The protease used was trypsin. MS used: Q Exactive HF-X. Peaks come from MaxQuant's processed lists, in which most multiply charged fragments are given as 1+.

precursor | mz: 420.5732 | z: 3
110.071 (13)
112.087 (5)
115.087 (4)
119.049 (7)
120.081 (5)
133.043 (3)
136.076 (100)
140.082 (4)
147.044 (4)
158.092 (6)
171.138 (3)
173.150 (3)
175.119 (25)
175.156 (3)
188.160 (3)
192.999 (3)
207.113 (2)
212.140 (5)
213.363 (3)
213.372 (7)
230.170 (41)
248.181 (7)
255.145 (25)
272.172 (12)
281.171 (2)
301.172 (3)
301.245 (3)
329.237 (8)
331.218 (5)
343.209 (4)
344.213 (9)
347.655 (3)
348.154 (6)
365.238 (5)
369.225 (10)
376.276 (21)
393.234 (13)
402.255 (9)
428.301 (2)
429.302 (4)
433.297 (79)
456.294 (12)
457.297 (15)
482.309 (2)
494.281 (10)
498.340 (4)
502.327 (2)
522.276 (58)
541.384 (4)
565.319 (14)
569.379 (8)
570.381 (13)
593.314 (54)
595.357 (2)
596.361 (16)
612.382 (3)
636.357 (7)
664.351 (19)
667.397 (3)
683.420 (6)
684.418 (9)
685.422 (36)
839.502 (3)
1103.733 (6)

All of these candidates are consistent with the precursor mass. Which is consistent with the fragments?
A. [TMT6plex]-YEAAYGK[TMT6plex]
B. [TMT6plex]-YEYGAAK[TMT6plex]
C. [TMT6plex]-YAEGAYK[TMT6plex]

A
Matched b and y ions by option: 8 for A, 3 for B and 4 for C.

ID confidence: 99%
Explained peaks: 136.076 -> Y immonium | 433.297 -> y_2 | 522.276 -> b_2 | 593.314 -> b_3 | 230.170 -> cleaved tag | 376.276 -> y_1 | 664.351 -> b_4 | 596.361 -> y_3 | 565.319 -> a_3 | 393.234 -> b_1 | 494.281 -> a_2 | 636.357 -> a_4 | 365.238 -> a_1 | 667.397 -> y_4